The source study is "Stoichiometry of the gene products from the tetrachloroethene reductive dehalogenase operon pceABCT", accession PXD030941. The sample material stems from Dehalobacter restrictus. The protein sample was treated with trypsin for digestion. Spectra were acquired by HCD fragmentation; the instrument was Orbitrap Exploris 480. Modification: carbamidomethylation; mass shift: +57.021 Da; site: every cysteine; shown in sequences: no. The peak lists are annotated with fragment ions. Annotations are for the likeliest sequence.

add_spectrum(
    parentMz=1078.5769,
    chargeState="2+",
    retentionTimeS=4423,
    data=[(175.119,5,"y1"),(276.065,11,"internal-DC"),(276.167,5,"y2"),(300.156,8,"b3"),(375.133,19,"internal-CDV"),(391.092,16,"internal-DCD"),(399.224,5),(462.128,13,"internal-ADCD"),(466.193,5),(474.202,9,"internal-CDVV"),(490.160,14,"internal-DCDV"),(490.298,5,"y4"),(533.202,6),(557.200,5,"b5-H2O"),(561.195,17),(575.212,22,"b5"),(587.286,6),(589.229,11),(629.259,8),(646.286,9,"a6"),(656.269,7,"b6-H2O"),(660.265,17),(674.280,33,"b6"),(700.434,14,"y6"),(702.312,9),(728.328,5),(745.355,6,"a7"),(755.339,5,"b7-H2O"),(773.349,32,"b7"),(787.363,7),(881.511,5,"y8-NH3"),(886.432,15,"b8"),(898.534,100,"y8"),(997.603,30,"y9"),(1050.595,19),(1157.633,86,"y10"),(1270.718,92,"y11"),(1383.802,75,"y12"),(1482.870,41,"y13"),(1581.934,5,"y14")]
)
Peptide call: LADCDVVIICVPTPLTITR
Confidence: 99%
Modifications: only the fixed ones; Formula: C94H162N24O29S2; Monoisotopic mass: 2155.1381 Da; Precursor mass error: +0.5 ppm; Explained intensity: 86%; Bonds covered: 12 of 18; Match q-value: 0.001; Protein: Nucleotide sugar dehydrogenase (GQ588_13375, A0A857DMD6)